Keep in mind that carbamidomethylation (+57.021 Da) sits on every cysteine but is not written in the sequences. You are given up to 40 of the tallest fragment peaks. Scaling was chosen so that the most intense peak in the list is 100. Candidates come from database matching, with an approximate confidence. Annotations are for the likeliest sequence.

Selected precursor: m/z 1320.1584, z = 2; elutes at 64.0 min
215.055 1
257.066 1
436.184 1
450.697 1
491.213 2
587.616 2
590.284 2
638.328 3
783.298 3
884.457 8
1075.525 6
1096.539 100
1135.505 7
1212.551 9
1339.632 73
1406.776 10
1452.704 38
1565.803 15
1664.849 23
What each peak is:
638.328	y6+
884.457	y8+
1096.539	y10+
1339.632	y13+
1452.704	y14+
1565.803	y15+
1664.849	y16+
491.213	internal-PTYE
590.284	internal-PTYEV
Top hit: LADNAPTYEVLLGADPDFVTASFGR - fairly high
Molecular formula: C119H179N29O39
Share of listed intensity explained: 86%
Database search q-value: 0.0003
From protein: Fe3+-siderophore ABC transporter,substrate binding protein (CMN_00335, A0AAI8ZG53)
Organism: Clavibacter nebraskensis

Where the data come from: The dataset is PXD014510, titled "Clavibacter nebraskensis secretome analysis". Source species: Clavibacter nebraskensis NCPPB 2581. Cells removed by centrifugation and filtration; filtrate concentrated (10 kDa), TCA-acetone precipitation, reduction, alkylation, dialysis, trypsin digestion, C18 desalting; nanoLC (C18, 120 min gradient) Q Exactive. The sample: material: bacterial secretome; strain: DOAB232 (weakly aggressive); medium: tomato xylem sap (non-host). Proteins were digested with trypsin. Instrument of acquisition: Q Exactive.